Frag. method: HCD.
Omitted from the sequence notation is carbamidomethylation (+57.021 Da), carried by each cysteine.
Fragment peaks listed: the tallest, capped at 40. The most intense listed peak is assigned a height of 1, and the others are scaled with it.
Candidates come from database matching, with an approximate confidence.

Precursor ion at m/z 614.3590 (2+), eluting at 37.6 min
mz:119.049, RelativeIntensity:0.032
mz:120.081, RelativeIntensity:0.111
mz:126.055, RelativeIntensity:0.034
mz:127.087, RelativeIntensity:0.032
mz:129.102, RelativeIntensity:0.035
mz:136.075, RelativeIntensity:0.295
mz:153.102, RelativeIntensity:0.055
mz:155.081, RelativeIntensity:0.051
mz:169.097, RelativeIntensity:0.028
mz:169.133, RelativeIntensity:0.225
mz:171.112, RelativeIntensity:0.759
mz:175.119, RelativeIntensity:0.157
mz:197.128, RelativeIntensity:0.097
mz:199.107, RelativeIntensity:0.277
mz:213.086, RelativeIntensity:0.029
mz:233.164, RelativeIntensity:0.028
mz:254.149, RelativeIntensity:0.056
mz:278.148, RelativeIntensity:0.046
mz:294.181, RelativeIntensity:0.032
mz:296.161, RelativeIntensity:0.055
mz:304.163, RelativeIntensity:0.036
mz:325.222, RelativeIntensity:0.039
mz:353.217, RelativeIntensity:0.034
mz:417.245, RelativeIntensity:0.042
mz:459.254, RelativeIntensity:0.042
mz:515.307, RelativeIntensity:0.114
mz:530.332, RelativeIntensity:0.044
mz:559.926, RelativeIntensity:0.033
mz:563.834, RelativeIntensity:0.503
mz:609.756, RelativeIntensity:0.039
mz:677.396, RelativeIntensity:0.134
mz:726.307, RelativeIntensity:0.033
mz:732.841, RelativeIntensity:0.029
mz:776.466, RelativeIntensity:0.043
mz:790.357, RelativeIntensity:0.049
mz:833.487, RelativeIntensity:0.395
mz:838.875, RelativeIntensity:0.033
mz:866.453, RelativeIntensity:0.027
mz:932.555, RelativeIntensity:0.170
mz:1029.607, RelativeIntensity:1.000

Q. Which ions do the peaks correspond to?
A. 175.119: y1, 304.163: y2, 417.245: y3, 530.332: y4, 677.396: y5, 776.466: y6, 833.487: y7, 932.555: y8, 1029.607: y9, 515.307: y9^2+, 563.834: y10^2+, 199.107: b2, 296.161: b3, 278.148: b3-H2O, 171.112: a2, 169.133: PV-CO internal, 197.128: PV internal, 254.149: PVG internal, 294.181: PPV internal, 353.217: PVGV internal, 120.081: imm F

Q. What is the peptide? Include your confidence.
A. TPPVGVFIIER
Chance of being right: 0.99

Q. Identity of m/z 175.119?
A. m/z 175.119 represents y1, namely the last residue (R), charge 1+.

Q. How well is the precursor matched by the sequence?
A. By calculation the m/z is 614.3584, which means an error of +0.9 ppm.

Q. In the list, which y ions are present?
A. y1, y2, y3, y4, y5, y6, y7, y8, y9 and y10.

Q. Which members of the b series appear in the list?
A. b2 and b3.